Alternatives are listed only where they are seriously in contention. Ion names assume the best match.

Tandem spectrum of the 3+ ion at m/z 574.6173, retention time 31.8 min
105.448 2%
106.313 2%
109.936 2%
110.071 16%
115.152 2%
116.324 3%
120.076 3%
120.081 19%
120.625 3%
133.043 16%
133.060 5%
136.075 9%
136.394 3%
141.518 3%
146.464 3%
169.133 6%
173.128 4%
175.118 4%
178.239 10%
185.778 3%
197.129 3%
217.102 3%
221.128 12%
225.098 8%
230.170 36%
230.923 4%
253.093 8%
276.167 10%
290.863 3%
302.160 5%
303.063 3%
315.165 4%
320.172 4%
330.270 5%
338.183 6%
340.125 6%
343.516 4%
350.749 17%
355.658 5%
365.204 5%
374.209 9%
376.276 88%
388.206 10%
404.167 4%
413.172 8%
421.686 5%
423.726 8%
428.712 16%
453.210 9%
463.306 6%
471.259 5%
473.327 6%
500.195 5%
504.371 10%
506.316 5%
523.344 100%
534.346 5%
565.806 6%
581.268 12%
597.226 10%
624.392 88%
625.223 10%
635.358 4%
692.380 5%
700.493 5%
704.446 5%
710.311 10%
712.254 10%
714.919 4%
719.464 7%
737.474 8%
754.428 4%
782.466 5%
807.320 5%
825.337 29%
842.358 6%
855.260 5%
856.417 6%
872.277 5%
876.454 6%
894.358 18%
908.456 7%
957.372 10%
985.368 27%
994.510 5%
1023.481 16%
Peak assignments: 376.276: y1 +K(+229.16), 523.344: y2 +F, 624.392: y3 +T, 737.474: y4 +L, 338.183: b3 +ISH, 453.210: b4 +D, 581.268: b5 +Q, 710.311: b6 +E, 355.658: b6 2+, 825.337: b7 +D, 413.172: b7 2+, 985.368: b8 +C(+57.02), 506.316: y2-NH3, 719.464: y4-H2O, 320.172: b3-H2O, 807.320: b7-H2O, 404.167: b7-H2O 2+, 173.128: a2, 957.372: a8, 225.098: internal SH, 253.093: internal HD, 340.125: internal SHD, 110.071: imm. H, 120.081: imm. F, 133.043: imm. C(cam), 230.170: tag ion
Best match: ISHDQEDC(+57.02)LTFK(+229.16), 99%
Mods: carbamidomethylation on C8 and a TMT 6/10/11-plex tag on K12
Theoretical neutral mass: 1720.8293 Da
Precursor error: +0.4 ppm
Matched intensity: 59%
Order not fixed by the main ion series: I1-H3

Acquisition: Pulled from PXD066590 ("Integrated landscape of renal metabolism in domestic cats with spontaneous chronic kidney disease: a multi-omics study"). Source organism: Felis catus. Experimental condition: material: kidney medulla. Proteolysis was carried out with trypsin. Spectrometer: Orbitrap Fusion Lumos.